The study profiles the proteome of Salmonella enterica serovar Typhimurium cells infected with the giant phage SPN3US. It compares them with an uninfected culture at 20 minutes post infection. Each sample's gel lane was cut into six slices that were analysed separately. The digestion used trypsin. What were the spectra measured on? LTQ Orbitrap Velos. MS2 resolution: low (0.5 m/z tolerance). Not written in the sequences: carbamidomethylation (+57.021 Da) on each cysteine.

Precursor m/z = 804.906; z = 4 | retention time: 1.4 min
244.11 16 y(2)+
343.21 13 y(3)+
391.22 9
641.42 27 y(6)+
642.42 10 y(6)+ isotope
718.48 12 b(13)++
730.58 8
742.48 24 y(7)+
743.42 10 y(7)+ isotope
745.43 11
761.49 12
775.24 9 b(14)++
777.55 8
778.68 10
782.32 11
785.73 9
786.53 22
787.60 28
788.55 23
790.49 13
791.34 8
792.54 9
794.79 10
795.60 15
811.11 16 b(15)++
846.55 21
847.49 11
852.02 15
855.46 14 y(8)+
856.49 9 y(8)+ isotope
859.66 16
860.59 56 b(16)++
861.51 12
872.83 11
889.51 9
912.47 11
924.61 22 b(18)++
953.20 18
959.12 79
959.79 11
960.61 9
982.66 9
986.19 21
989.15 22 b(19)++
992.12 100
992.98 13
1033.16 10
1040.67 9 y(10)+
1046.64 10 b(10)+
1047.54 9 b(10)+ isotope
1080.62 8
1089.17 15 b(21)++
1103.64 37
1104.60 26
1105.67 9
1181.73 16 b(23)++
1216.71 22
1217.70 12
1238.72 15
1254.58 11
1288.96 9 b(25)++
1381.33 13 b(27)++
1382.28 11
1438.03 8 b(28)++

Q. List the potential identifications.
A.
- HIGPDAAQQQEM[Oxidation]LNAVGAESLNALTGQIVPK	99%

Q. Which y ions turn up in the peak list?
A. y2, y3, y6, y7, y8 and y10.